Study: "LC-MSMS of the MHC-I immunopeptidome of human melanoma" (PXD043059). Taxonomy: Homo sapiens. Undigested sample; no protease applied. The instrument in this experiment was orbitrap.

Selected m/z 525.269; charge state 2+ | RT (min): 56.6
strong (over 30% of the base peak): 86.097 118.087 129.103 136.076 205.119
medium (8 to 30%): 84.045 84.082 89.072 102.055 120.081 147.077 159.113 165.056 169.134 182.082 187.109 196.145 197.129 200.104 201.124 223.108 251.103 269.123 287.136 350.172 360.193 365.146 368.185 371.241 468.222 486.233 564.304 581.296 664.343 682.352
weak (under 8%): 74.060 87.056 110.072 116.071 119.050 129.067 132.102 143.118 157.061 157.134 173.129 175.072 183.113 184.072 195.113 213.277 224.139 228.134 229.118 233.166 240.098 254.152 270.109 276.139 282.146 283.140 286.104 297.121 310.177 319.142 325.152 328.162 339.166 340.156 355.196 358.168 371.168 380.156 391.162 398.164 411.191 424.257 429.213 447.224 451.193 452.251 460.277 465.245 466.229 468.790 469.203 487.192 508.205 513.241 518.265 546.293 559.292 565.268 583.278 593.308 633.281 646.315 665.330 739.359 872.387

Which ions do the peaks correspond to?
y1 +V 118.09 | y2 +S 205.12 | y3 +Y 368.19 | y5 +PV 564.30 | b2 +AQ 200.10 | b3 +Q 328.16 | b5 +GT 486.23 | b6 +P 583.28 | b7 +V 682.35 | y2-H2O 187.11 | y3-H2O 350.17 | y5-H2O 546.29 | b5-H2O 468.22 | b5-NH3 469.20 | b6-H2O 565.27 | b7-H2O 664.34 | b7-NH3 665.33 | internal QGT-H2O 269.12 | internal QGT 287.14 | internal GTPV 355.20 | internal PVY 360.19 | internal PVYS 447.22 | immonium T 74.06 | immonium Q-NH3 84.05 | immonium Y 136.08

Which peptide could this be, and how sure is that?
AQQGTPVYSV
Confidence: secure, 99%

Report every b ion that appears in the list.
b2, b3, b5, b6 and b7.

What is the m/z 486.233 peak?
Assignment for m/z 486.233: b5, i.e. the first 5 residues (AQQGT), charge 1+.

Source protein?
Intraflagellar transport protein 80 homolog (IFT80, Q9P2H3), residues 144 to 153.